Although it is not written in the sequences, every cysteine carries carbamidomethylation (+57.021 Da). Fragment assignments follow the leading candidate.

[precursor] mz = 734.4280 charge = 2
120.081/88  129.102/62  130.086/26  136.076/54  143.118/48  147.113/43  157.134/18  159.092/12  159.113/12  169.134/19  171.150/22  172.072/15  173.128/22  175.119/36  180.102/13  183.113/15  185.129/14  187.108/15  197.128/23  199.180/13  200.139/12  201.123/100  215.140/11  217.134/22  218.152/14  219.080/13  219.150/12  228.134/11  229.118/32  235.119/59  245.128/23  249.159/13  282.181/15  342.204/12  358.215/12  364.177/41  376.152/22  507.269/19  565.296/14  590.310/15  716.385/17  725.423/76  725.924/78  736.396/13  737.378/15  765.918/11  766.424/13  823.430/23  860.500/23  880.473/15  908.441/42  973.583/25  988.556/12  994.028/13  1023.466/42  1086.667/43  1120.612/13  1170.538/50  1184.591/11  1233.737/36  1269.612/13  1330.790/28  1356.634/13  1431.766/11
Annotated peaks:
  175.119 y1
  860.500 y7
  973.583 y8
  1086.667 y9
  1233.737 y10
  1330.790 y11
  235.119 b2
  364.177 b3-H2O
  725.423 precursor-H2O++
  358.215 int. PFL
  120.081 Imm-F
  159.092 Imm-W
  725.924 precursor-H2O++ isotope
Peptide: HPFLLTTLWLAR, confident
Modified residues: none
Calculated monoisotopic mass: 1466.8398 Da
Error: +1.1 ppm
Matched intensity: 33%
Cleavages seen: 6 of 11
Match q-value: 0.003
Probable co-eluting peptide: DIM(+15.99)ALM(+15.99)QLDLLDVADKEGRPLPYSAK, charge 4, m/z 734.38; its peaks: y1 147.113, y2 218.152, b2 229.118, b3 376.152, y5 565.296, y9 988.556, y13 1431.766

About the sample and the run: Recorded for this sample: organism: Metallosphaera javensis; material: whole cells; treatment: none (host monoculture). The digestion used trypsin. Recorded with HCD fragmentation (instrument: Orbitrap Exploris 480).